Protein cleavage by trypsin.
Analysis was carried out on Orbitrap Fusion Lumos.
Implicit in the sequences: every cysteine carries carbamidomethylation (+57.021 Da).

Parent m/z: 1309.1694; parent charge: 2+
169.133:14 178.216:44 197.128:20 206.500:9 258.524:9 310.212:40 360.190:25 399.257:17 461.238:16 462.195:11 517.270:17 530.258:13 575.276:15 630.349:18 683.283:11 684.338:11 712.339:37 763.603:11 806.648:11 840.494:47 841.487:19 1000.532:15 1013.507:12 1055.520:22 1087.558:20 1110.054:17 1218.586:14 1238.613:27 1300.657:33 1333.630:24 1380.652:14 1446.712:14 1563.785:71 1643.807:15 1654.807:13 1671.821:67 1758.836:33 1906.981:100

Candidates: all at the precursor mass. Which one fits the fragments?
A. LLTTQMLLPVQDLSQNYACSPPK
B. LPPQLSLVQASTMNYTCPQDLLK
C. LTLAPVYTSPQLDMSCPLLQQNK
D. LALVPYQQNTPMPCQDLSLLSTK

The answer is LTLAPVYTSPQLDMSCPLLQQNK, option C.

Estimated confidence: high, 99%
Peak annotations:
- 517.270: y4
- 630.349: y5 +L
- 840.494: y7 +PL
- 1000.532: y8 +C
- 1087.558: y9 +S
- 1218.586: y10 +M
- 1333.630: y11 +D
- 1446.712: y12 +L
- 1671.821: y14 +PQ
- 1758.836: y15 +S
- 1110.054: y19++
- 399.257: b4
- 1654.807: y14-NH3
- 197.128: b2-H2O
- 310.212: b3-H2O
- 841.487: b8-H2O
- 1300.657: p-NH3++
- 360.190: internal PVY
- 461.238: internal PVYT
Looks chimeric with: EFANIHPFVPLDQAQGYQQLFR (2+, m/z 1309.66): b4 462.195, b6 712.339, y13 1563.785, y16 1906.981